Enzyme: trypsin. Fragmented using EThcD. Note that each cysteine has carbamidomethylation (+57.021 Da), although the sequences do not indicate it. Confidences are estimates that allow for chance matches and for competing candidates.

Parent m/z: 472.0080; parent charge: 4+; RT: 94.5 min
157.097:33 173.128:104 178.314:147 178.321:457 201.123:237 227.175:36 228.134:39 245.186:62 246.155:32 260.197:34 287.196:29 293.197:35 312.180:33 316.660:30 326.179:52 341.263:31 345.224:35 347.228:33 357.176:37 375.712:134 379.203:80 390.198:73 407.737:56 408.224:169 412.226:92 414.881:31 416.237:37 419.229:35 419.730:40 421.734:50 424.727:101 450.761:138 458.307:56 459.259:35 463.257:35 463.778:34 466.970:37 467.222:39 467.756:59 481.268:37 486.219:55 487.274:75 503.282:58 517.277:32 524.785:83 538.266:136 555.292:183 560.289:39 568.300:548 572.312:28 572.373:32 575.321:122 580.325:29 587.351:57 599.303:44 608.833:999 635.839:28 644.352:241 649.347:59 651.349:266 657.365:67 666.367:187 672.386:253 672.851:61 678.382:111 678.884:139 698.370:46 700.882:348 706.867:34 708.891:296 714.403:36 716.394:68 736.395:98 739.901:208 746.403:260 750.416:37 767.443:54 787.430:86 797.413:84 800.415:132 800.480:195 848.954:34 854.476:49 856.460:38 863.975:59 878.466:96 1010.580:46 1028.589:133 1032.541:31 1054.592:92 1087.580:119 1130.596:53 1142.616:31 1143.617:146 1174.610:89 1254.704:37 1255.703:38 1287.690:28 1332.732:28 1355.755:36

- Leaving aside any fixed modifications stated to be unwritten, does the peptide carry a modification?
  The answer is no.

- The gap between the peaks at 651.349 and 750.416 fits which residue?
  The residue matching the gap of 99.067 is valine (V), residue mass 99.068.

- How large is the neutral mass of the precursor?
  1884.003 Da = 4 × (m/z − 1.00728).

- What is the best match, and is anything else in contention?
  {"KFDFLVSSLSITDERK": "99%"}

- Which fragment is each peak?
  - 173.13: int(SL-28)
- 201.12: int(SL)
- 287.20: z_2
- 293.20: c_2
- 316.66: z_5(2+)
- 326.18: b_5(2+)
- 375.71: b_6(2+)
- 379.20: y_10(3+)
- 408.22: c_3
- 412.23: y_11(3+)
- 416.24: z_3
- 419.23: b_7(2+)
- 424.73: y_7(2+)
- 481.27: y_8(2+)
- 524.79: y_9(2+)
- 538.27: b_4
- 555.29: c_4
- 560.29: z_10(2+)
- 568.30: y_10(2+)
- 608.83: y_11-18(2+)
- 651.35: b_5
- 666.37: z_12(2+)
- 678.38: c_12(2+)
- 678.88: c_12(2+)+i
- 739.90: z_13(2+)
- 746.40: z_6+1
- 750.42: b_6
- 767.44: c_6
- 797.41: z_14(2+)
- 800.42: c_14(2+)
- 854.48: c_7
- 878.47: c_15(2+)
- 1032.54: z_9
- 1054.59: c_9
- 1254.70: c_11
- 1255.70: c_11+i
- 1332.73: z_12+1
- 1355.76: c_12

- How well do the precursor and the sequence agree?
  The error is +1.9 ppm, given a calculated m/z of 472.0071.

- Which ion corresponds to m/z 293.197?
  m/z 293.197 represents c_2, namely the first 2 residues (KF), charge 1+.

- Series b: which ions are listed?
  b4, b5, b6 and b7.

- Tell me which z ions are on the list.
  z2, z3, z5, z9, z10, z12, z13 and z14.